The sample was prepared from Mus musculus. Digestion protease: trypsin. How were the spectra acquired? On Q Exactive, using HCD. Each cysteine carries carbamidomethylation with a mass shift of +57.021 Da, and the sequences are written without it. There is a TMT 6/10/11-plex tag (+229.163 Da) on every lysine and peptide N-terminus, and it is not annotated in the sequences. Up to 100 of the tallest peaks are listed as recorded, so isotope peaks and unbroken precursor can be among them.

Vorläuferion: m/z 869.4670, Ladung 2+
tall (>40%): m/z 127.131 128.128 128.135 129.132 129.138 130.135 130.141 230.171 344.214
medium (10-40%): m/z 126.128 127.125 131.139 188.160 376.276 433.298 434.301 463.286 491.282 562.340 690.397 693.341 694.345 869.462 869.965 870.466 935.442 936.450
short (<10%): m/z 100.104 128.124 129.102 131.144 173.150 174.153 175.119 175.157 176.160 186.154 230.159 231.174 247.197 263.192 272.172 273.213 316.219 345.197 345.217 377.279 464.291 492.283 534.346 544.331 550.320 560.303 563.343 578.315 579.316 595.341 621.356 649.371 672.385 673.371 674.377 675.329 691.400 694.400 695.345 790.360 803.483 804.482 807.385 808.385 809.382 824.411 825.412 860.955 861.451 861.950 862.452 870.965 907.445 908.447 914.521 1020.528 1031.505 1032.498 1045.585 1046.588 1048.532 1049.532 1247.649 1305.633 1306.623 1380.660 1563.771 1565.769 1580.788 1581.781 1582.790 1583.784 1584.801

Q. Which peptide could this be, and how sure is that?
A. NFSDNQLQEGK
Confidence in the match: 0.99
Close rivals: none

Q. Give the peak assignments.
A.
* 376.28 = y1
* 433.30 = y2
* 562.34 = y3
* 690.40 = y4
* 803.48 = y5
* 1045.59 = y7
* 1247.65 = y9
* 344.21 = b1
* 491.28 = b2
* 578.32 = b3
* 693.34 = b4
* 807.39 = b5
* 935.44 = b6
* 1048.53 = b7
* 1305.63 = b9
* 544.33 = y3-H2O
* 672.39 = y4-H2O
* 673.37 = y4-NH3
* 914.52 = y6-NH3
* 560.30 = b3-H2O
* 675.33 = b4-H2O
* 790.36 = b5-NH3
* 1031.51 = b7-NH3
* 316.22 = a1
* 463.29 = a2
* 550.32 = a3
* 907.45 = a6
* 1020.53 = a7
* 860.96 = precursor-NH3^2
* 869.46 = precursor^2
* 230.17 = whole tag
* 126.13 = tag reporter
* 127.13 = tag reporter
* 127.13 = tag reporter
* 128.12 = tag reporter
* 128.13 = tag reporter
* 128.14 = tag reporter
* 129.13 = tag reporter
* 129.14 = tag reporter
* 130.14 = tag reporter
* 130.14 = tag reporter
* 131.14 = tag reporter
* 131.14 = tag reporter
* 231.17 = whole tag M+1
* 345.22 = b1 M+1
* 377.28 = y1 M+1
* 434.30 = y2 M+1
* 464.29 = a2 M+1
* 492.28 = b2 M+1
* 563.34 = y3 M+1
* 579.32 = b3 M+1
* 674.38 = y4-NH3 M+1
* 691.40 = y4 M+1
* 694.35 = b4 M+1
* 695.35 = b4 M+2
* 804.48 = y5 M+1
* 808.39 = b5 M+1
* 809.38 = b5 M+2
* 861.45 = precursor-NH3^2 M+1
* 861.95 = precursor-NH3^2 M+2
* 862.45 = precursor-NH3^2 M+3
* 869.97 = precursor^2 M+1
* 870.47 = precursor^2 M+2
* 870.97 = precursor^2 M+3
* 908.45 = a6 M+1
* 936.45 = b6 M+1
* 1046.59 = y7 M+1
* 1049.53 = b7 M+1